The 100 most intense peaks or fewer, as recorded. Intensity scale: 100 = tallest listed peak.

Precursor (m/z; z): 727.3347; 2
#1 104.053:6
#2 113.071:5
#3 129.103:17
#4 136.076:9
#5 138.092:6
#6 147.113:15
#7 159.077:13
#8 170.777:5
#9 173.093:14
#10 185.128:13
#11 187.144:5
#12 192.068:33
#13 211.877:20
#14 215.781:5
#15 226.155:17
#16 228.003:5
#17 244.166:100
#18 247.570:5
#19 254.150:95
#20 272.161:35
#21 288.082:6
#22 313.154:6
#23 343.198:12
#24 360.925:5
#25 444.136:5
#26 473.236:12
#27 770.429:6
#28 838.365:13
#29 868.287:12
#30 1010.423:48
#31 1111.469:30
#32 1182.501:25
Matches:
  GTIATGDSFMNDPK, 99%
Calculated mass: 1452.6555 Da
Mass error: -0.4 ppm
Share of listed intensity explained: 75%
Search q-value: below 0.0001
Protein: 5'-methylthioadenosine/S-adenosylhomocysteine nucleosidase (mtnN, O32028)
Position in protein: 144-157
Organism: Bacillus subtilis
Neutral mass: 1452.655 Da
Annotated peaks: 104.053 (imm. M) | 129.103 (y1-H2O) | 147.113 (y1) | 159.077 (b2) | 173.093 (int(AT)) | 185.128 (int(IA)) | 226.155 (y2-H2O) | 244.166 (y2) | 254.150 (b3-H2O) | 272.161 (b3) | 343.198 (b4) | 473.236 (y4) | 1010.423 (y9) | 1111.469 (y10) | 1182.501 (y11)

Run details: Species of origin: Bacillus subtilis subsp. subtilis str. 168. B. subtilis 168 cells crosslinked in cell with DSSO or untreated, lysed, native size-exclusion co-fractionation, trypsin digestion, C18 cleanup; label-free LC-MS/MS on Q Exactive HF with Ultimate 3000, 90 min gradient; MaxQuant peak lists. Experimental condition: strain: 168. Digestion of the proteins employed trypsin.